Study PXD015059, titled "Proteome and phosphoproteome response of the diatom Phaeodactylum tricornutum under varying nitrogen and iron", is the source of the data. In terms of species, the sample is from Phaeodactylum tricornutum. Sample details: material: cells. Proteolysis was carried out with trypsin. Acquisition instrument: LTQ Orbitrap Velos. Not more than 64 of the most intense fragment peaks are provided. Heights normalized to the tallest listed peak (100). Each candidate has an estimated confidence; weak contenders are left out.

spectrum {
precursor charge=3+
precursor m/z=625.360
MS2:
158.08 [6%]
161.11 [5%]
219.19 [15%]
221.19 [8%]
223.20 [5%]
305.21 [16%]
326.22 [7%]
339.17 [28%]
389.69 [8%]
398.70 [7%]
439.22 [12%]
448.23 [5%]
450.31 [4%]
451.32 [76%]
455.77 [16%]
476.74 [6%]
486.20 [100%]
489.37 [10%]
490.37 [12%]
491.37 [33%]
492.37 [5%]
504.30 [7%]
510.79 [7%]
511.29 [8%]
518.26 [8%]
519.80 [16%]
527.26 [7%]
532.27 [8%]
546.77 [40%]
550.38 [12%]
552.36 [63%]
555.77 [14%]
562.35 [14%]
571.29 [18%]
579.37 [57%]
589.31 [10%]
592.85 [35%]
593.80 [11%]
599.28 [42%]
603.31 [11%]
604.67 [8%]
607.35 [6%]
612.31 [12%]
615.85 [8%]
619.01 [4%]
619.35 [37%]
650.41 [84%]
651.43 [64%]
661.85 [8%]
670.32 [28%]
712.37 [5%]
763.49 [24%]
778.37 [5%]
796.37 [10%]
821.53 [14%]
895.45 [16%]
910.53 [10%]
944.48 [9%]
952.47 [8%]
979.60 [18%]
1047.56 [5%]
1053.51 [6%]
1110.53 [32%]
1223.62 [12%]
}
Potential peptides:
1. [iTRAQ8plex]-EGGM[Oxidation]TVGTGIVTK[iTRAQ8plex]	90%
Monoisotopic mass: 1873.0440 Da; Share of listed intensity explained: 32%; Bond coverage: 8 of 12; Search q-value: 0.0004; Protein match: Elongation factor Tu, chloroplastic (TufA, B7GA11); Location: 411-423; Neutral mass: 1873.058 Da; Residues whose order the peaks leave open: E1-T5
Fragment matches:
* 451.32 = y1
* 552.36 = y2
* 651.43 = y3
* 326.22 = y3++
* 821.53 = y5
* 979.60 = y7
* 796.37 = b5
* 895.45 = b6
* 952.47 = b7
* 1053.51 = b8
* 1110.53 = b9
* 1223.62 = b10
* 778.37 = b5-H2O
* 619.35 = p-H2O+++
* 305.21 = tag ion